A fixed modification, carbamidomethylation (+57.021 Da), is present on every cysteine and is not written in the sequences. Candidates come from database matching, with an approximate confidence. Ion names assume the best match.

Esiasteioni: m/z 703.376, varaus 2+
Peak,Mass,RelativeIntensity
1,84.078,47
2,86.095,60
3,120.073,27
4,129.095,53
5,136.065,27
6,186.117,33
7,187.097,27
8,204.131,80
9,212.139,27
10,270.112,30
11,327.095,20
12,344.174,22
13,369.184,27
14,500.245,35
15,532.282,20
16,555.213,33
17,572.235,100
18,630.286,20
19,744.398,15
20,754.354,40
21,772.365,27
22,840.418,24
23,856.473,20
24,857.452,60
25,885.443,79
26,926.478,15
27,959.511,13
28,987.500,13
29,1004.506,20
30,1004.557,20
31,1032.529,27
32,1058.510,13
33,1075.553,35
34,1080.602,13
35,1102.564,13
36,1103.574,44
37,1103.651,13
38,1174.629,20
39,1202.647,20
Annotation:
y2 +GK	204.131
b5	572.235
b7 +VT	772.365
b8 +L	885.443
b9 +F	1032.529
y11-NH3	1103.574
b5-NH3	555.213
b7-H2O	754.354
a8	857.452
Imm-L/I	86.095
Potential peptides:
#1 REGNDVTLFAVGK [fairly high, 90%]
Modifications: none | Intensity explained: 45% | Protein's organism: Bacillus subtilis | Observed mass: 1404.737 Da | Order not fixed by the main ion series: R1-D5, V6-T7, A10-V11, G12-K13

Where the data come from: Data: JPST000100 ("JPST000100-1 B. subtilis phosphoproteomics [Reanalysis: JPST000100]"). Species: Bacillus subtilis. Recorded for this sample: extract: phosphopeptide enrichment. The proteins had been digested by trypsin. Instrument used: TripleTOF 5600.